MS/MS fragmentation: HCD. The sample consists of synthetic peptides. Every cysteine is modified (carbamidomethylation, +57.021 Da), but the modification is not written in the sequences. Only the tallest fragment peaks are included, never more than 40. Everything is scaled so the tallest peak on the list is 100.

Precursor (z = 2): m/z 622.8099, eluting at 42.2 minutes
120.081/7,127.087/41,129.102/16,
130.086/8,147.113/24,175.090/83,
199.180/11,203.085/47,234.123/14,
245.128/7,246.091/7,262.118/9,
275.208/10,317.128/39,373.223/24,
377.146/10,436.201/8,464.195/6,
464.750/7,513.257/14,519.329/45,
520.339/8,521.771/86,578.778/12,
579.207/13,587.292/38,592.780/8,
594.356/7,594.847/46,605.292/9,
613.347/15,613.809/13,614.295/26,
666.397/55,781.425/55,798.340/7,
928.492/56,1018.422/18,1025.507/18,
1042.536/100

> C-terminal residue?
It is lysine (K).

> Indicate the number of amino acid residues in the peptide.
Number of residues: 10.

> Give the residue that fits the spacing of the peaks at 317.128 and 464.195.
Taking the difference yields 147.067, in agreement with phenylalanine (F), residue mass 147.068.

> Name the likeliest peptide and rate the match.
AMNFDFPFKK [0.99]

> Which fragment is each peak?
147.11,y1
275.21,y2
519.33,y4
666.40,y5
781.43,y6
928.49,y7
464.75,y7(2+)
1042.54,y8
521.77,y8(2+)
587.29,y9(2+)
203.09,b2
317.13,b3
464.20,b4
129.10,y1-H2O
130.09,y1-NH3
1025.51,y8-NH3
513.26,y8-NH3(2+)
578.78,y9-NH3(2+)
175.09,a2
436.20,a4
613.81,p-H2O(2+)
614.30,p-NH3(2+)
234.12,internal NF-CO
245.13,internal FP
246.09,internal MN
262.12,internal NF
373.22,internal PFK
377.15,internal NFD
120.08,imm(F)

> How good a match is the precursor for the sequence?
A theoretical m/z of 622.8103 puts the error at -0.6 ppm.

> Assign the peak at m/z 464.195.
m/z 464.195: b4, the first 4 residues (AMNF), charge 1+.

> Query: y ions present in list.
y1, y2, y4, y5, y6, y7, y8 and y9.